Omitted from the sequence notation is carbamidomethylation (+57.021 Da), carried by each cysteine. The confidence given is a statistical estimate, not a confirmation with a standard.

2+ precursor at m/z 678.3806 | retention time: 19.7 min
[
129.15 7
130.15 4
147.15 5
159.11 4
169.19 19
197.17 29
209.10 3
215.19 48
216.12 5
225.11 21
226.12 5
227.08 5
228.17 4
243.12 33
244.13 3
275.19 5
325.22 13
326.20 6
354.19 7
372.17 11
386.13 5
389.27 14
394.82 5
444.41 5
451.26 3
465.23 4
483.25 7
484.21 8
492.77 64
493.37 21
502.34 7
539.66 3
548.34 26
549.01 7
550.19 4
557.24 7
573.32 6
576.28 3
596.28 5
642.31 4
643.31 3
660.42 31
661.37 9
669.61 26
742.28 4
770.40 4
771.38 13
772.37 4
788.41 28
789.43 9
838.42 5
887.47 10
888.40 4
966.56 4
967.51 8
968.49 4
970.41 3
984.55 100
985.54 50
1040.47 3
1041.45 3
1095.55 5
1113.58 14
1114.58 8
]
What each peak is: y1-H2O+ 129.15, y1+ 147.15, a2+ 215.19, b2-H2O+ 225.11, b2+ 243.12, y2+ 275.19, b3-H2O+ 354.19, b3+ 372.17, y3+ 389.27, y7++ 394.82, y8++ 444.41, b4-H2O+ 451.26, y9++ 492.77, y4+ 502.34, y10-H2O++ 548.34, y5+ 573.32, y6-H2O+ 642.31, y6+ 660.42, y6+ M+1 661.37, p-H2O++ 669.61, y7-H2O+ 770.40, y7-NH3+ 771.38, y7-NH3+ M+1 772.37, y7+ 788.41, y7+ M+1 789.43, y8+ 887.47, y8+ M+1 888.40, y9-H2O+ 966.56, b9+ 967.51, b9+ M+1 968.49, y9+ 984.55, y9+ M+1 985.54, y10-H2O+ 1095.55, y10+ 1113.58, y10+ M+1 1114.58
Rank 1: ELEPVQSAINKK (near certain)
Mods: none | Formula: C59H102N16O20 | Monoisotopic mass: 1354.7456 Da | Precursor error: +0.7 ppm | Explained intensity: 75% | Cleavages seen: 10 of 11 | Species: Homo sapiens | Order not fixed by the main ion series: E1-L2

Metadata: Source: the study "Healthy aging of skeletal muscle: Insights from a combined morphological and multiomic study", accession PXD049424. Species of origin: Homo sapiens. Sample conditions: material: skeletal muscle biopsy; clinical group: healthy (no neuromuscular disorder); extract: whole tissue protein lysate, tryptic digest. The protein sample was treated with trypsin for digestion. Fragmentation was carried out by HCD, with Orbitrap Fusion Lumos as the instrument. Fragment tolerance: 0.5 m/z.